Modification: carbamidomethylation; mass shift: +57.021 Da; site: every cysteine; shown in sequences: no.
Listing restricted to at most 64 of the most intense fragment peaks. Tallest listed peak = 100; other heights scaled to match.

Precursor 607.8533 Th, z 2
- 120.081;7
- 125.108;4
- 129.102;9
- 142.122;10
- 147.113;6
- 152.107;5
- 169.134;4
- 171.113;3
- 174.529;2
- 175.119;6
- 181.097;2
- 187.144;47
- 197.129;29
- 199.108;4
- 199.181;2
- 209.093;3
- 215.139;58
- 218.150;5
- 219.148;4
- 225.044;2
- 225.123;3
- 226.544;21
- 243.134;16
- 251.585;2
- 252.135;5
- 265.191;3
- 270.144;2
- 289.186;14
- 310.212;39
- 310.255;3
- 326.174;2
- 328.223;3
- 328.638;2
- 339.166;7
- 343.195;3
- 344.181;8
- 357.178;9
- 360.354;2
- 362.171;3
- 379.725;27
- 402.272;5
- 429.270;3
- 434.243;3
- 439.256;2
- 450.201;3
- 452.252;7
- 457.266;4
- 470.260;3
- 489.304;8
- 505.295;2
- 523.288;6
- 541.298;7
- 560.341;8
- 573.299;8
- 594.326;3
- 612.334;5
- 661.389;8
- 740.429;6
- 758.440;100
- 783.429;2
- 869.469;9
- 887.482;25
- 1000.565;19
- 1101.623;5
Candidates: {"LTLEPTASIAAK": 0.99}
Elemental formula: C54H95N13O18 | Theoretical neutral mass: 1213.6918 Da | Explained intensity: 79% | Measured neutral mass: 1213.692 Da | Residues the ladder does not order: none
What each peak is:
- 120.081;7 = unknown
- 125.108;4 = unknown
- 129.102;9 = y1-H2O
- 142.122;10 = unknown
- 147.113;6 = y1
- 152.107;5 = unknown
- 169.134;4 = unknown
- 171.113;3 = int PT-CO
- 174.529;2 = unknown
- 175.119;6 = unknown
- 181.097;2 = int PT-H2O
- 187.144;47 = a2
- 197.129;29 = b2-H2O
- 199.108;4 = int PT
- 199.181;2 = unknown
- 209.093;3 = unknown
- 215.139;58 = b2
- 218.150;5 = y2
- 219.148;4 = unknown
- 225.044;2 = unknown
- 225.123;3 = int LE-H2O
- 226.544;21 = unknown
- 243.134;16 = int LE
- 251.585;2 = unknown
- 252.135;5 = int PTA-H2O
- 265.191;3 = unknown
- 270.144;2 = int PTA
- 289.186;14 = y3
- 310.212;39 = b3-H2O
- 310.255;3 = unknown
- 326.174;2 = unknown
- 328.223;3 = b3
- 328.638;2 = unknown
- 339.166;7 = unknown
- 343.195;3 = int ASIA
- 344.181;8 = int TLE
- 357.178;9 = int PTAS
- 360.354;2 = unknown
- 362.171;3 = unknown
- 379.725;27 = y8++
- 402.272;5 = y4
- 429.270;3 = a4
- 434.243;3 = unknown
- 439.256;2 = b4-H2O
- 450.201;3 = unknown
- 452.252;7 = unknown
- 457.266;4 = b4
- 470.260;3 = int PTASI
- 489.304;8 = y5
- 505.295;2 = unknown
- 523.288;6 = unknown
- 541.298;7 = int PTASIA
- 560.341;8 = y6
- 573.299;8 = unknown
- 594.326;3 = unknown
- 612.334;5 = unknown
- 661.389;8 = y7
- 740.429;6 = y8-H2O
- 758.440;100 = y8
- 783.429;2 = unknown
- 869.469;9 = y9-H2O
- 887.482;25 = y9
- 1000.565;19 = y10
- 1101.623;5 = y11

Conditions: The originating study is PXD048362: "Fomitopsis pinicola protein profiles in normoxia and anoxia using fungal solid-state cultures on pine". Source species: Fomitopsis pinicola. The sample was digested using trypsin. Run on Orbitrap Exploris 480.